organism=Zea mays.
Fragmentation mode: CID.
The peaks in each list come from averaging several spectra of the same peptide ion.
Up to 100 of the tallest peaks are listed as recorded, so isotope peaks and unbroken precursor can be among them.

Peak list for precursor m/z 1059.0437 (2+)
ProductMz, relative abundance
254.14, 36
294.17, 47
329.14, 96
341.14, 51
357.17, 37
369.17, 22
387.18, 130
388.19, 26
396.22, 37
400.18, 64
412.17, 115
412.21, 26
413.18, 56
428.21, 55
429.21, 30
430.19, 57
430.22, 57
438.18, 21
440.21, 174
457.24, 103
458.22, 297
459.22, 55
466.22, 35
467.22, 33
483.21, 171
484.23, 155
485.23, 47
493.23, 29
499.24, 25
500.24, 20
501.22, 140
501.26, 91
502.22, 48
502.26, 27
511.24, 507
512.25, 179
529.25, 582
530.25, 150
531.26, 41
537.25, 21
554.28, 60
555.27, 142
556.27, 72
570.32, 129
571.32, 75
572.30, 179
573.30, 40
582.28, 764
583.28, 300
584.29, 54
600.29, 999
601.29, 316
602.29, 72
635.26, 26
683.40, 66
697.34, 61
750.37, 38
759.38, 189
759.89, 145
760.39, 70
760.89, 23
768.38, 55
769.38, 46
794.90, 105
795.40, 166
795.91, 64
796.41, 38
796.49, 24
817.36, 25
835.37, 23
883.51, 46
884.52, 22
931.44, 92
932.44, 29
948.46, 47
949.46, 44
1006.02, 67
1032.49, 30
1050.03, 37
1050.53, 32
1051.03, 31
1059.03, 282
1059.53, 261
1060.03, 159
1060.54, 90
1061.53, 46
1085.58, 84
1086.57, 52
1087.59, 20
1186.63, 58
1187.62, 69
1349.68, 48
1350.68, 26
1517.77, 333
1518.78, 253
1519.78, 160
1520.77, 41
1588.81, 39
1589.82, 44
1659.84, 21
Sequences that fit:
1. ATVDAAAPAYTSDSLILYFK, probability 99%
Bond coverage: 14 of 19
Fragment matches: 294.17 [y2] | 457.24 [y3] | 570.32 [y4] | 683.40 [y5] | 796.49 [y6] | 883.51 [y7] | 1085.58 [y9] | 1186.63 [y10] | 1349.68 [y11] | 1517.77 [y13] | 759.38 [y13²⁺] | 1588.81 [y14] | 794.90 [y14²⁺] | 1659.84 [y15] | 387.18 [b4] | 458.22 [b5] | 529.25 [b6] | 600.29 [b7] | 697.34 [b8] | 768.38 [b9] | 931.44 [b10] | 1032.49 [b11] | 254.14 [b3-H2O] | 369.17 [b4-H2O] | 440.21 [b5-H2O] | 511.24 [b6-H2O] | 582.28 [b7-H2O] | 750.37 [b9-H2O] | 430.22 [a5] | 501.26 [a6] | 572.30 [a7] | 1050.03 [precursor-H2O²⁺] | 1059.03 [precursor²⁺] | 329.14 [internal-DAAA] | 357.17 [internal-VDAA] | 635.26 [internal-PAYTSD] | 388.19 [b4+i] | 459.22 [b5+i] | 502.26 [a6+i] | 512.25 [b6-H2O+i] | 530.25 [b6+i] | 531.26 [b6+2i] | 571.32 [y4+i] | 573.30 [a7+i] | 583.28 [b7-H2O+i] | 584.29 [b7-H2O+2i] | 601.29 [b7+i] | 602.29 [b7+2i] | 759.89 [y13²⁺+i] | 760.39 [y13²⁺+2i] | 760.89 [y13²⁺+3i] | 769.38 [b9+i] | 795.40 [y14²⁺+i] | 795.91 [y14²⁺+2i] | 796.41 [y14²⁺+3i] | 884.52 [y7+i] | 932.44 [b10+i] | 1050.53 [precursor-H2O²⁺+i] | 1051.03 [precursor-H2O²⁺+2i] | 1059.53 [precursor²⁺+i] | 1060.03 [precursor²⁺+2i] | 1060.54 [precursor²⁺+3i] | 1086.57 [y9+i] | 1087.59 [y9+2i] | 1187.62 [y10+i] | 1350.68 [y11+i] | 1518.78 [y13+i] | 1519.78 [y13+2i] | 1520.77 [y13+3i] | 1589.82 [y14+i]